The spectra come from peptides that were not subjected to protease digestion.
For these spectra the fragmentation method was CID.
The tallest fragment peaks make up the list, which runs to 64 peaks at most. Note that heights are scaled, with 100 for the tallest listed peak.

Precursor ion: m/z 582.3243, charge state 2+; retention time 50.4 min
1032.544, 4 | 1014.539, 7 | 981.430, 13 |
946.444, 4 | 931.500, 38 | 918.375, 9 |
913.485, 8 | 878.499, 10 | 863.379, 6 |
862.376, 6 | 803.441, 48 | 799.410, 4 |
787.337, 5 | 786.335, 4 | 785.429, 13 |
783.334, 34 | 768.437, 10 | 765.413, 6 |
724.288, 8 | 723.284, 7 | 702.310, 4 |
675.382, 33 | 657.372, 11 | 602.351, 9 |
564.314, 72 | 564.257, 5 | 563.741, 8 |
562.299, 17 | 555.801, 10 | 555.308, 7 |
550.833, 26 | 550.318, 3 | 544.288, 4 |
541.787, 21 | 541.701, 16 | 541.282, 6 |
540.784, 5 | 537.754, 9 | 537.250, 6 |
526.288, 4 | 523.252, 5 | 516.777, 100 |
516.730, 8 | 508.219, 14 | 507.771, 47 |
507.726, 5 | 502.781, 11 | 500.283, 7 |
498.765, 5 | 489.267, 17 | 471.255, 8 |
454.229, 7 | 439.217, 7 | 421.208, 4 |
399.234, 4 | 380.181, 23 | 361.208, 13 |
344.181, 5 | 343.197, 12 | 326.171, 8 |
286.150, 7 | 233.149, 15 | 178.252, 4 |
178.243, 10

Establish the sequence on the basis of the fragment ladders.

Precursor m/z 582.3243, charge 2+, neutral mass 1162.634 Da.

Start at 19.018 (water plus a proton) and follow the y series from the C-terminus:
y2 233.149: +214.131 = a gap (could be L/I + T, in either order)
y3 361.208: +128.059 = Q
y4 489.267: +128.059 = Q
y5 602.351: +113.084 = L/I
y6 765.413: +163.062 = Y
y7 878.499: +113.086 = L/I
Subtract the last y ion from the whole peptide (MH+): 285.14 = a gap (could be E + R, or V + W, in either order)

For the b series, read from the N-terminus and start from a proton (1.007):
b2 286.150: +285.143 = a gap (could be E + R, or V + W, in either order)
b3 399.234: +113.084 = L/I
b4 562.299: +163.065 = Y
b5 675.382: +113.083 = L/I
b6 803.441: +128.059 = Q
b7 931.500: +128.059 = Q
b8 1032.544: +101.044 = T
Last b ion to whole peptide (MH+, less water): 113.09 = L/I

So far the sequence reads {285.143}LYLQQTL, with masses in place of the unread parts. Any L could be I.

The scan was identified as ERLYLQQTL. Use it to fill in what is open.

The gap of 285.143 is ER, calculated 285.144.
Whole peptide: calculated 1162.635 Da, measured 1162.634.

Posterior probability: 99%
Annotation:
ion	m/z
b8++	516.777
b6	803.441
b8-H2O++	507.771
b7	931.500
b5	675.382
b4	562.299
y4	489.267
y2	233.149
y3	361.208
b6-H2O	785.429
y3-H2O	343.197
b5-H2O	657.372
y7	878.499
y5	602.351
b7-H2O	913.485
y4-H2O	471.255
b2	286.150
b8-H2O	1014.539
y6	765.413
y3-NH3	344.181
b8	1032.544
b4-H2O	544.288
b3	399.234